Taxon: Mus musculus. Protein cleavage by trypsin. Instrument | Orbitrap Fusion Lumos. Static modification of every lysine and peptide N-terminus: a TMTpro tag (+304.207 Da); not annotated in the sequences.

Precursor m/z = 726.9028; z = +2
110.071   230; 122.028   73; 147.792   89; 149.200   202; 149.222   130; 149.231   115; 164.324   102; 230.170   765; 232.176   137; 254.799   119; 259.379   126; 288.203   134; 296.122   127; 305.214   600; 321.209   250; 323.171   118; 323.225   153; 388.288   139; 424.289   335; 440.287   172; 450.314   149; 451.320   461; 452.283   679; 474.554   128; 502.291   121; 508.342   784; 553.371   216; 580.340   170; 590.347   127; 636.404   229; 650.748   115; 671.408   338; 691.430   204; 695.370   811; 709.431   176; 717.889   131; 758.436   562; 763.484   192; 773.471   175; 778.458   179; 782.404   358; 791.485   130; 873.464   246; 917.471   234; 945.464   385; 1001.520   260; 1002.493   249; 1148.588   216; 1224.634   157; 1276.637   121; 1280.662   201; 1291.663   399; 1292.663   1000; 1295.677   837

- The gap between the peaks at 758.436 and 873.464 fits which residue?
  The gap equals 115.028 and corresponds to aspartate (D), which has a residue mass of 115.027.

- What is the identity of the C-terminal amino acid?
  The residue is lysine (K).

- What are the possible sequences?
  FQDSYGK
How sure: almost certain

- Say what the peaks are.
  451.320 y1
508.342 y2
671.408 y3
758.436 y4
873.464 y5
1001.520 y6
452.283 b1
580.340 b2
695.370 b3
782.404 b4
945.464 b5
1002.493 b6
424.289 a1
917.471 a5
717.889 prec-H2O++
305.214 tag ion

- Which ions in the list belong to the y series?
  y1, y2, y3, y4, y5 and y6.

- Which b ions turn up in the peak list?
  b1, b2, b3, b4, b5 and b6.

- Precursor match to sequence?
  The theoretical value, m/z 726.9026, yields a relative error of +0.3 ppm.

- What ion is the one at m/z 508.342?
  Peak at m/z 508.342, assigned y2: the last 2 residues (GK), charge 1+.